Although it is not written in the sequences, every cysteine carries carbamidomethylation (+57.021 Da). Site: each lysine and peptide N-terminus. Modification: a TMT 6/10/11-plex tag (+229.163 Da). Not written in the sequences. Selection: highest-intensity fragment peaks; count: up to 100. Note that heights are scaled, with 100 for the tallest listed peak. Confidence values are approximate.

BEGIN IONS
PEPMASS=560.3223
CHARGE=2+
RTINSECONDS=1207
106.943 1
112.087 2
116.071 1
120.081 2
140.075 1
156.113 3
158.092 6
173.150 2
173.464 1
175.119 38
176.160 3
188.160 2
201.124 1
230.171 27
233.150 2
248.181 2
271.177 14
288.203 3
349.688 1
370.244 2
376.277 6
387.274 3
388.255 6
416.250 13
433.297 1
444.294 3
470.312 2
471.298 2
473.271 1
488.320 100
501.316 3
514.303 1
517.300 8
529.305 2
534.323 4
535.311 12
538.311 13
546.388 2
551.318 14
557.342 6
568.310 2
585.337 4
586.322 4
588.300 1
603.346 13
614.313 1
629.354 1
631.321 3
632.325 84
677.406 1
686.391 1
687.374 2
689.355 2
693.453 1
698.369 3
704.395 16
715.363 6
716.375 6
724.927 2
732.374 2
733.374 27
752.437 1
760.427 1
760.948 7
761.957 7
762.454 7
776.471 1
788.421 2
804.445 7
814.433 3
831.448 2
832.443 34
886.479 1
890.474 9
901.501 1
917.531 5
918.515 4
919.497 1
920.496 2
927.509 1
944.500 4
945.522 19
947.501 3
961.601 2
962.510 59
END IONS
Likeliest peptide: WTN[+0.9840]TVLR
Chance of being right: 99%
Not ruled out: nothing close
Calculated mass: 1118.6287 Da
Mass error: +1.2 ppm
Intensity explained: 68%
Bond coverage: 6 of 6
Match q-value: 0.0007
Residues the ladder does not order: none
Labelled peaks:
* 112.09 = immonium R-NH3
* 158.09 = y1-NH3
* 175.12 = y1
* 201.12 = internal-TV
* 230.17 = intact tag
* 271.18 = y2-NH3
* 288.20 = y2
* 370.24 = y3-NH3
* 387.27 = y3
* 388.26 = a1
* 416.25 = b1
* 470.31 = y4-H2O
* 471.30 = y4-NH3
* 488.32 = y4
* 517.30 = b2
* 551.32 = p-H2O++
* 585.34 = y5-H2O
* 586.32 = y5-NH3
* 603.35 = y5
* 614.31 = b3-H2O
* 632.33 = b3
* 686.39 = y6-H2O
* 687.37 = y6-NH3
* 704.40 = y6
* 715.36 = b4-H2O
* 733.37 = b4
* 804.45 = a5
* 814.43 = b5-H2O
* 832.44 = b5
* 917.53 = a6
* 927.51 = b6-H2O
* 945.52 = b6

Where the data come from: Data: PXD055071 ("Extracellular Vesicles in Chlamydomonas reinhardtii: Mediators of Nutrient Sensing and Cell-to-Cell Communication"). The origin of the sample is Chlamydomonas reinhardtii. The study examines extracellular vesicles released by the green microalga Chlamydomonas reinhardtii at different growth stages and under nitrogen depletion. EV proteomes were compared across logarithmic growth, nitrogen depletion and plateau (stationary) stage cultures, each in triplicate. Recorded for this sample: material: extracellular vesicles from culture medium. Peptides were generated by digestion with trypsin. MS instrument: Orbitrap Fusion | fragmentation: HCD.